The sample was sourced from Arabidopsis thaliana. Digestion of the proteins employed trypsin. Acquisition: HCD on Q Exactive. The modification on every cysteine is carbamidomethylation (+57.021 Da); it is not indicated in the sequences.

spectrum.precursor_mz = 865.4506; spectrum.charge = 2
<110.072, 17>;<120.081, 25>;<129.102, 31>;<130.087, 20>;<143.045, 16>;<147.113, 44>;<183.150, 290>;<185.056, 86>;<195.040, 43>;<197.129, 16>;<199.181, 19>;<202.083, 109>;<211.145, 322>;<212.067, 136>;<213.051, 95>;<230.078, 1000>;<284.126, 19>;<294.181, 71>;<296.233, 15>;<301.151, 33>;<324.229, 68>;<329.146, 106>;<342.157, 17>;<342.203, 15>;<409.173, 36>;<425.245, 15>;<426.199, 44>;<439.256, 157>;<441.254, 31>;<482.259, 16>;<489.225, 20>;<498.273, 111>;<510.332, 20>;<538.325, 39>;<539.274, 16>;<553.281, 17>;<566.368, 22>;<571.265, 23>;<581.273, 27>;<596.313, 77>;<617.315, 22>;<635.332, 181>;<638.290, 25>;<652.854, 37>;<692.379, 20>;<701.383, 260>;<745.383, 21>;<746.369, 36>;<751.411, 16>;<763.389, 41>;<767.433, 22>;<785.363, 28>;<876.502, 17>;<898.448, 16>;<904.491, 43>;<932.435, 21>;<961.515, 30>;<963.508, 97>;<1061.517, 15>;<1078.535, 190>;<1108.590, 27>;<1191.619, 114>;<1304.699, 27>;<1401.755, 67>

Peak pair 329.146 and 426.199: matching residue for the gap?
The separation is 97.053, consistent with proline (P) at residue mass 97.053.

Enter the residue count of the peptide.
A total of 15 residues.

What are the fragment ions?
mz,ion
147.113,y1 +K
294.181,y2 +F
441.254,y3 +F
498.273,y4 +G
635.332,y5 +H
763.389,y6 +Q
963.508,y8 +VT
482.259,y8^2
1078.535,y9 +D
1191.619,y10 +I
596.313,y10^2
1304.699,y11 +L
652.854,y11^2
1401.755,y12 +P
701.383,y12^2
230.078,b2 +DN
329.146,b3 +V
426.199,b4 +P
129.102,y1-H2O
130.087,y1-NH3
746.369,y6-NH3
1061.517,y9-NH3
692.379,y12-H2O^2
212.067,b2-H2O
213.051,b2-NH3
409.173,b4-NH3
202.083,a2
301.151,a3
183.150,internal-PL-CO
197.129,internal-VP
211.145,internal-PL
324.229,internal-PLI
342.157,internal-HGF
342.203,internal-LID
439.256,internal-PLID
489.225,internal-HGFF
538.325,internal-PLIDV
110.072,Imm-H
120.081,Imm-F

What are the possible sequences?
DNVPLIDVTQHGFFK, confident

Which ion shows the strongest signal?
Ion b2 is the peak at m/z 230.078: the first 2 residues (DN), charge 1+.